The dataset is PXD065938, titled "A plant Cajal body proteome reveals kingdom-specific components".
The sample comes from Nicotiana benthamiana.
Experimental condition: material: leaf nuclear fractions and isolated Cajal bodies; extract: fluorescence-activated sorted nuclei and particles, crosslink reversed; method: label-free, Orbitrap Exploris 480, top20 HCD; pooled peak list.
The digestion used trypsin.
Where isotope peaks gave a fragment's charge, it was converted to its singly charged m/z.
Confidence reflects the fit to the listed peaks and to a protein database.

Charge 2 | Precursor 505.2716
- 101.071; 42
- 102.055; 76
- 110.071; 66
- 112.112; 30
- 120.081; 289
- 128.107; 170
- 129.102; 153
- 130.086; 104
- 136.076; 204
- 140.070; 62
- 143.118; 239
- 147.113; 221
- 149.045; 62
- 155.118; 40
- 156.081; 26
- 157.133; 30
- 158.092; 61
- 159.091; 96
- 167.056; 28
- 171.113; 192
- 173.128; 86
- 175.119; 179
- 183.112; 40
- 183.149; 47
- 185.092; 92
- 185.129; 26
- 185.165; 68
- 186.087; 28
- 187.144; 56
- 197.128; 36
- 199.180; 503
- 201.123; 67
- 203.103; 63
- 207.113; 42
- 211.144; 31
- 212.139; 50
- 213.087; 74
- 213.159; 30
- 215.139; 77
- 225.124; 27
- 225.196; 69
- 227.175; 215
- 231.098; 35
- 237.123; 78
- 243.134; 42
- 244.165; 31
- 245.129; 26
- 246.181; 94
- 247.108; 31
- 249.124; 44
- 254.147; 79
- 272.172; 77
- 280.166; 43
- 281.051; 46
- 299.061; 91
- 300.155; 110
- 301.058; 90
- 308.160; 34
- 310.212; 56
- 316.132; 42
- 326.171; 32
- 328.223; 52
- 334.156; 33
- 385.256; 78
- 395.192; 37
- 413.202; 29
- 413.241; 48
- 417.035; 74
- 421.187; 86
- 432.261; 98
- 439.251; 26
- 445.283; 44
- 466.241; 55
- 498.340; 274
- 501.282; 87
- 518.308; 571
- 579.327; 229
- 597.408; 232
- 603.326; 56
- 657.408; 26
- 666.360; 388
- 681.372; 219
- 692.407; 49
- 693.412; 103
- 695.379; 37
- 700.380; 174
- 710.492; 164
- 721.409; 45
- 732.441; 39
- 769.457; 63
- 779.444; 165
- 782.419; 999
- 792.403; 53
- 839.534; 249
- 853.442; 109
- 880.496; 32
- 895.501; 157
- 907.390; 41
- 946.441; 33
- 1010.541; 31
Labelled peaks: y1 at 147.113, y2 at 246.181, y3 at 432.261, y4 at 579.327, y5 at 666.360, y6 at 779.444, y7 at 880.496, b2 at 231.098, y1-H2O at 129.102, y1-NH3 at 130.086, b2-H2O at 213.087, b3-H2O at 326.171, b4-H2O at 413.202, a1 at 102.055, a2 at 203.103, immonium F at 120.081, immonium W at 159.091
Rank 1: ETLSFWVK
Confidence: almost certain
Lower-ranked matches: nothing close
Chemical formula: C49H72N10O13
Precursor error: +0.6 ppm
Share of listed intensity explained: 21%
Backbone bonds with an ion: 7 of 7
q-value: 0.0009
Residues whose order the peaks leave open: none